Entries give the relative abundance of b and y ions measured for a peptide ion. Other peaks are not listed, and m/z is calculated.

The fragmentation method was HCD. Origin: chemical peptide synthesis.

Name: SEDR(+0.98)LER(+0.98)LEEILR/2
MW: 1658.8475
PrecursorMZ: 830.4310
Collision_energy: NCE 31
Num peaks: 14
175.119 27 y1
217.082 37 b2
288.203 31 y2
332.109 36 b3
401.287 27 y3
489.194 17 b4
530.330 41 y4
602.278 5 b5
659.372 71 y5
731.321 4 b6
772.456 100 y6
929.541 31 y7
1058.584 50 y8
1171.668 35 y9

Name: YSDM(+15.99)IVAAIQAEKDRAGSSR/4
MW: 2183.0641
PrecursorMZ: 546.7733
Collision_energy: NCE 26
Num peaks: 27
251.103 20 b2
317.175 3 y6(2+)
359.520 2 y10(3+)
366.130 5 b3
402.206 6 y11(3+)
438.736 5 y8(2+)
439.901 9 y12(3+)
463.580 8 y13(3+)
487.259 20 y14(3+)
503.257 9 y9(2+)
513.165 7 b4
520.281 46 y15(3+)
538.776 36 y10(2+)
557.976 29 y16(3+)
602.805 49 y11(2+)
606.988 25 y17(3+)
626.249 8 b5
645.330 80 y18(3+)
659.347 19 y12(2+)
674.341 100 y19(3+)
694.866 24 y13(2+)
725.317 4 b6
730.384 46 y14(2+)
779.918 35 y15(2+)
796.355 6 b7
836.460 16 y16(2+)
867.392 10 b8

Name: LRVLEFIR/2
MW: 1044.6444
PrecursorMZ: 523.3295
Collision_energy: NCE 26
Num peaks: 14
175.119 99 y1
270.192 24 b2
369.261 4 b3
379.732 7 b6(2+)
435.271 75 y3
436.274 20 b7(2+)
466.787 6 y7(2+)
482.345 4 b4
564.314 16 y4
611.388 70 b5
677.398 29 y5
758.456 54 b6
776.466 100 y6
871.540 94 b7

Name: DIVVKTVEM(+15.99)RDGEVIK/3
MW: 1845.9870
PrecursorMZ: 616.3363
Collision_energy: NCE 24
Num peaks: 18
147.113 31 y1
229.118 51 b2
260.197 4 y2
328.187 46 b3
359.265 9 y3
427.255 17 b4
482.250 51 y8(2+)
594.326 7 b10(2+)
596.306 10 y10(2+)
646.829 56 y11(2+)
651.840 15 b11(2+)
710.877 75 y12(2+)
744.872 17 b13(2+)
760.411 100 y13(2+)
794.406 38 b14(2+)
809.945 88 y14(2+)
850.948 41 b15(2+)
884.509 14 b8

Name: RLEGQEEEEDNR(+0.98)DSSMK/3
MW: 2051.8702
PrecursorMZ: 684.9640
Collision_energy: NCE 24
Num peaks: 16
147.113 10 y1
357.182 19 b6(2+)
365.185 14 y3
399.235 37 b3
421.704 25 b7(2+)
486.225 18 b8(2+)
550.746 19 b9(2+)
567.244 59 y5
584.315 88 b5
713.358 100 b6
842.400 77 b7
953.399 47 y8
971.443 58 b8
1082.442 21 y9
1100.485 17 b9
1211.484 18 y10

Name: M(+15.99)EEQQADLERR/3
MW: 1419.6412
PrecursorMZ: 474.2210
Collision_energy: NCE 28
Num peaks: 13
166.114 16 y2(2+)
175.119 8 y1
277.085 12 b2
287.177 39 y4(2+)
331.220 8 y2
344.690 8 y5(2+)
380.209 24 y6(2+)
406.128 5 b3
444.238 24 y7(2+)
460.263 1 y3
508.268 48 y8(2+)
572.789 100 y9(2+)
637.310 51 y10(2+)